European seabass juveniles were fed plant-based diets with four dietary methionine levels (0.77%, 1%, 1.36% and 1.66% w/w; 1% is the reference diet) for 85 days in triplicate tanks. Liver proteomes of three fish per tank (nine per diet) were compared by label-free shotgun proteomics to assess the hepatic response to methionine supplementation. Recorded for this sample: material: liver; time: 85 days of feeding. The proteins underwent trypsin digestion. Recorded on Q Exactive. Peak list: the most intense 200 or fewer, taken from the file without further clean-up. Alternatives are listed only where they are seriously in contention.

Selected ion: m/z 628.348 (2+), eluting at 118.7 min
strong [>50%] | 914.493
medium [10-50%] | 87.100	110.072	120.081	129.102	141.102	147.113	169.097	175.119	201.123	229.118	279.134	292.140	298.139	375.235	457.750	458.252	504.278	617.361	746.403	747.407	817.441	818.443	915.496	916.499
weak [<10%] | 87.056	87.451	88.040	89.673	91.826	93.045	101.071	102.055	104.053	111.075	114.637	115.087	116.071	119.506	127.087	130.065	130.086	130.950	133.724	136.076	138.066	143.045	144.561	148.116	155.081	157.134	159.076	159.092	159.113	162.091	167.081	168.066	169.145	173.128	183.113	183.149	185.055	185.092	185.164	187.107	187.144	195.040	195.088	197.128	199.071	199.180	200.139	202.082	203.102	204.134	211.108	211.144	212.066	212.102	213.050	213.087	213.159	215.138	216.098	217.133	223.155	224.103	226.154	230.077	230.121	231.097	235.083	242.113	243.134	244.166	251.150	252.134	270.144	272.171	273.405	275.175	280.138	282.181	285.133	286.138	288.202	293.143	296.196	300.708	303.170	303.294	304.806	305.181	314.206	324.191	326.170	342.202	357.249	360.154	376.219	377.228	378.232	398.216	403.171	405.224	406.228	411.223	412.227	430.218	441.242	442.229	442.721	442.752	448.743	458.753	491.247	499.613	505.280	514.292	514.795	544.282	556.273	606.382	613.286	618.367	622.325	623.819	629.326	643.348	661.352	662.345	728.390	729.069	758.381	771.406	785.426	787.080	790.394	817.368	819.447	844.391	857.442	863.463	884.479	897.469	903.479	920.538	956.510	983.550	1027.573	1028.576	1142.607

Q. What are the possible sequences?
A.
1) LDLPAELESLR, 99%

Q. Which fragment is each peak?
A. 914.493 is y8, 457.750 is y8 2+, 229.118 is b2, 915.496 is y8 isotope, 817.441 is y7, 746.403 is y6, 617.361 is y5, 458.252 is y8 2+ isotope, 201.123 is a2, 169.097 is PA internal, 504.278 is y4, 818.443 is y7 isotope, 141.102 is PA-CO internal, 298.139 is PAE internal, 375.235 is y3, 747.407 is y6 isotope, 175.119 is y1, 916.499 is y8 2nd isotope, 618.367 is y5 isotope, 514.292 is y9 2+, 458.753 is y8 2+ 2nd isotope, 1027.573 is y9, 411.223 is LPAE internal, 342.202 is b3, 514.795 is y9 2+ isotope, 183.149 is LP-CO internal, 243.134 is EL internal, 505.280 is y4 isotope, 230.121 is b2 isotope, 412.227 is LPAE internal isotope, 88.040 is imm(D), 314.206 is a3, 897.469 is y8-NH3, 211.144 is LP internal, 102.055 is imm(E), 288.202 is y2, 326.170 is DLP internal, 819.447 is y7 2nd isotope, 448.743 is y8-H2O 2+, 211.108 is b2-H2O, 324.191 is b3-H2O, 1142.607 is y10, 728.390 is y6-H2O, 1028.576 is y9 isotope, 282.181 is LPA internal, 215.138 is EL-CO internal